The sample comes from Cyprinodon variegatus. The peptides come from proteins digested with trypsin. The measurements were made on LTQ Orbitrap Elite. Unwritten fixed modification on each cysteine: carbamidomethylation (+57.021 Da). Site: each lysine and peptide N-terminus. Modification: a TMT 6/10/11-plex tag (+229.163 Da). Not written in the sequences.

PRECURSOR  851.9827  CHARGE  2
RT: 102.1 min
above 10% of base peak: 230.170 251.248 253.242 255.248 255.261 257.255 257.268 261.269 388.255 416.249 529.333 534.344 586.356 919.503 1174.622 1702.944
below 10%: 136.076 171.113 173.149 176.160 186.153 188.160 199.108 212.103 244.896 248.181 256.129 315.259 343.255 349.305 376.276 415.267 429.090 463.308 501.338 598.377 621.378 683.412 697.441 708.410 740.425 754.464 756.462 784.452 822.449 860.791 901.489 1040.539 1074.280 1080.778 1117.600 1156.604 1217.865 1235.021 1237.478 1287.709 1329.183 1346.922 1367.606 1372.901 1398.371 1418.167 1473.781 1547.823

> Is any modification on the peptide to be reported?
None.

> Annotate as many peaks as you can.
| m/z | ion |
|---|---|
| 230.170 | tag ion |
| 416.249 | b1 |
| 919.503 | y7 |
| 388.255 | a1 |
| 529.333 | b2 |
| 586.356 | b3 |
| 1174.622 | y10 |
| 1702.944 | precursor |
| 534.344 | y3 |
| 376.276 | y1 |
| 784.452 | b5 |
| 501.338 | a2 |
| 463.308 | y2 |
| 708.410 | y5 |
| 1287.709 | y11 |
| 756.462 | a5 |
| 621.378 | y4 |
| 822.449 | y6 |
| 1117.600 | y9 |
| 901.489 | y7-H2O |
| 256.129 | GPT internal |
| 1156.604 | y10-H2O |
| 683.412 | b4 |

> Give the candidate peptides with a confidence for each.
WLGPTPNSSASK
Estimated probability: 99%

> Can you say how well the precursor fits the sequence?
Referenced to the computed m/z of 851.9801, the error is +3.1 ppm.

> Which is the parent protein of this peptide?
Glutathione S-transferase kappa (A0A3Q2C6M4), residues 216 to 227.